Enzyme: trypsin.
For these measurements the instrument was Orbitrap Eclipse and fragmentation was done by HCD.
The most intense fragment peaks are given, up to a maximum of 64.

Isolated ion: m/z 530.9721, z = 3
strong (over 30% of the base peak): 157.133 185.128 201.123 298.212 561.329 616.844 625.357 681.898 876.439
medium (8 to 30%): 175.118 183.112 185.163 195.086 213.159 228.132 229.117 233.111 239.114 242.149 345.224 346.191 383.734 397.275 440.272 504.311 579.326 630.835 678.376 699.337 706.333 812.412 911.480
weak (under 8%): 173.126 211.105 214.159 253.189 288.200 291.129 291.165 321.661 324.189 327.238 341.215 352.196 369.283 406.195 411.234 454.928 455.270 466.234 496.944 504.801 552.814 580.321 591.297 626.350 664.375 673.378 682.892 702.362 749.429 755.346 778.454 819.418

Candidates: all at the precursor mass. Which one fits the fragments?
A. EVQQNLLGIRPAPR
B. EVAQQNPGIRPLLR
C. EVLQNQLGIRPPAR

C = EVLQNQLGIRPPAR. A count of matched b and y ions gives 5 for A, 4 for B and 9 for C.

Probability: 0.99
Ions assigned:
175.118: y1
185.163: int. VL-CO
201.123: a2
211.105: b2-H2O
213.159: int. VL
229.117: b2
242.149: int. LQ
324.189: b3-H2O
341.215: int. VLQ
383.734: y7 2+
440.272: y8 2+
504.311: y9 2+
552.814: y10-NH3 2+
561.329: y10 2+
579.326: y5-NH3
616.844: y11-NH3 2+
625.357: y11 2+
664.375: b12-H2O 2+
673.378: b12 2+
681.898: y12 2+
749.429: y7-NH3